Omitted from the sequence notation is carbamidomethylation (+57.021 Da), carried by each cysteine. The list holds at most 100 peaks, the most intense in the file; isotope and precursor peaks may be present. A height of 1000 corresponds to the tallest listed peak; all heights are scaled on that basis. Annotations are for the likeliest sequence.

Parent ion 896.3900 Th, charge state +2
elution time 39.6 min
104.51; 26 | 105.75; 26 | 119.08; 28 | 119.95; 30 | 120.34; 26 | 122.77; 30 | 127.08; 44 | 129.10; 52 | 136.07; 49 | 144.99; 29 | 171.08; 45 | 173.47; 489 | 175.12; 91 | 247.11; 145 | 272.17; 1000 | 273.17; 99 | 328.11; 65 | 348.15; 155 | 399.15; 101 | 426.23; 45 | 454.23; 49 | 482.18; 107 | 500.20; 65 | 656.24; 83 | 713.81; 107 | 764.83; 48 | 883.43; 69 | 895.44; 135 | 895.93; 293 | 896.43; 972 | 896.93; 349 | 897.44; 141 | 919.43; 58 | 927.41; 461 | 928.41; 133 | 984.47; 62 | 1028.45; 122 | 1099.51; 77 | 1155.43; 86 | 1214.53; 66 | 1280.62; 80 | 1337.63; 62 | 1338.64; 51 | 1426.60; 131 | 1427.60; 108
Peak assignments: 136.07 -> imm(Y); 175.12 -> y1; 247.11 -> b2-H2O; 272.17 -> y2; 273.17 -> y2 M+1; 328.11 -> int(PDD); 348.15 -> b3-H2O; 399.15 -> int(PDDA); 500.20 -> int(PDDAT); 713.81 -> y13++; 927.41 -> y8; 928.41 -> y8 M+1; 1028.45 -> y9; 1099.51 -> y10; 1214.53 -> y11; 1426.60 -> y13
Peptide call: YTTPDDATPEQGEDPR
Confidence in the match: probable
Not ruled out: none
Mods: none
Mass error: +3.3 ppm
Explained intensity: 44%
Bond coverage: 7 of 15
Measured neutral mass: 1790.765 Da
Order not shown by the fragments: Y1-T3, P4-D5, P9-D14

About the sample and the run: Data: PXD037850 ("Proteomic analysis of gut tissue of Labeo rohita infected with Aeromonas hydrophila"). Organism: Labeo rohita. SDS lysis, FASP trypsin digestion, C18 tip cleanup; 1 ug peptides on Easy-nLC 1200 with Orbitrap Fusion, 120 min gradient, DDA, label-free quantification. Recorded for this sample: material: intestine tissue; treatment: vehicle (PBS injection); time: 48 hours post infection. The proteins had been digested by trypsin. Instrument: Orbitrap Fusion; fragmentation: HCD.